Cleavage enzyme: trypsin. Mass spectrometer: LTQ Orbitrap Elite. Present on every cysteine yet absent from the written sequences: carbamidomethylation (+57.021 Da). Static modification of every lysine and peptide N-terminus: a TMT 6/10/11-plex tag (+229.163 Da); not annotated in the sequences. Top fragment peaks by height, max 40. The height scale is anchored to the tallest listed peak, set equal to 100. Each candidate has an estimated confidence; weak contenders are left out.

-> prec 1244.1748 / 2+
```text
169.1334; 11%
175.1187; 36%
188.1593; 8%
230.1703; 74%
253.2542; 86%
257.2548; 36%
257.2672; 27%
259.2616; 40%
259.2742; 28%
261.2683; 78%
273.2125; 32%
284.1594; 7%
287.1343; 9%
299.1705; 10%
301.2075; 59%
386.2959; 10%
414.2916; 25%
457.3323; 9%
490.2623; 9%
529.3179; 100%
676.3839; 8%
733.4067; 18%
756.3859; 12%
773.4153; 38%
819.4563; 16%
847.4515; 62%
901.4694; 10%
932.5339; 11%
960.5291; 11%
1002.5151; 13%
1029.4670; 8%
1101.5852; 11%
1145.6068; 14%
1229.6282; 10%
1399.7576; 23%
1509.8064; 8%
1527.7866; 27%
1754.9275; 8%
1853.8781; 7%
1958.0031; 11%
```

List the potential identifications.
ALDFGNLQGLQVTQPVSSVQ(deam)R, near certain, 98%

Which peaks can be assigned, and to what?
529.3179	b3
230.1703	tag ion
847.4515	b6
301.2075	b1
773.4153	y7
175.1187	y1
273.2125	a1
1527.7866	y14
414.2916	b2
1399.7576	y13
733.4067	b5
819.4563	a6
1145.6068	b9
1002.5151	y9
756.3859	y7-NH3
932.5339	a7
960.5291	b7
1101.5852	y10
901.4694	y8
386.2959	a2
1229.6282	y11
299.1705	LQG internal
490.2623	y4
287.1343	y2-NH3
676.3839	b4
1754.9275	y16
1509.8064	y14-H2O
284.1594	PVS internal

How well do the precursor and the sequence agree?
The deviation from the calculated m/z of 1244.1739 is +0.7 ppm.

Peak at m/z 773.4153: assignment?
That's y7 at m/z 773.4153, in other words the last 7 residues (PVSSVQR), charge 1+.

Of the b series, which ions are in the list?
b1, b2, b3, b4, b5, b6, b7 and b9.